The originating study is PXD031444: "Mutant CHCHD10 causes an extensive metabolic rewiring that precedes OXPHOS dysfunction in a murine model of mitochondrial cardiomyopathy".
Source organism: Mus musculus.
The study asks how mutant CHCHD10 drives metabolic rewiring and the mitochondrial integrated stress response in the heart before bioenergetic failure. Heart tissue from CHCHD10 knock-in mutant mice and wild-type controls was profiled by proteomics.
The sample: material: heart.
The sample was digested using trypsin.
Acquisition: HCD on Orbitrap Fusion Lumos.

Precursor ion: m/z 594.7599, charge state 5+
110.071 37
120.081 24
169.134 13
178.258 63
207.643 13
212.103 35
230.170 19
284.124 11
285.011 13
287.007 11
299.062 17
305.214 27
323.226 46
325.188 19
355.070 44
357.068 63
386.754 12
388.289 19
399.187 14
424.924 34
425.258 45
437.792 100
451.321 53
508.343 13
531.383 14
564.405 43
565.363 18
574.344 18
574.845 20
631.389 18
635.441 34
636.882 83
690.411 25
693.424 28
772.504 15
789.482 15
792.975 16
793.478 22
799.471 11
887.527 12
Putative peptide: [TMTpro]-HK[TMTpro]PVSDLPNLLFLDHALK[TMTpro] [very high]
PTMs: a TMTpro tag on the N-terminus, a TMTpro tag on K2 and a TMTpro tag on K18; Calculated mass: 2968.7684 Da; Error: -1.8 ppm; Intensity explained: 61%; Cleavages seen: 9 of 17; Protein's organism: Mus musculus; Precursor neutral mass: 2968.763 Da; Cleavage: one end was not made by the enzyme
Peak annotations: 437.792 [b2^2+]; 636.882 [b6^2+]; 451.321 [y1]; 425.258 [b6^3+ iso1]; 564.405 [y2]; 110.071 [immonium H]; 212.103 [internal PN]; 424.924 [b6^3+]; 635.441 [y3]; 693.424 [b7^2+]; 305.214 [cleaved tag]; 120.081 [immonium F]; 793.478 [y11^2+ iso1]; 574.845 [y7^2+ iso1]; 325.188 [internal LPN]; 574.344 [y7^2+]; 792.975 [y11^2+]; 772.504 [y4]; 399.187 [internal PVSD]; 887.527 [y5]; 386.754 [y4^2+]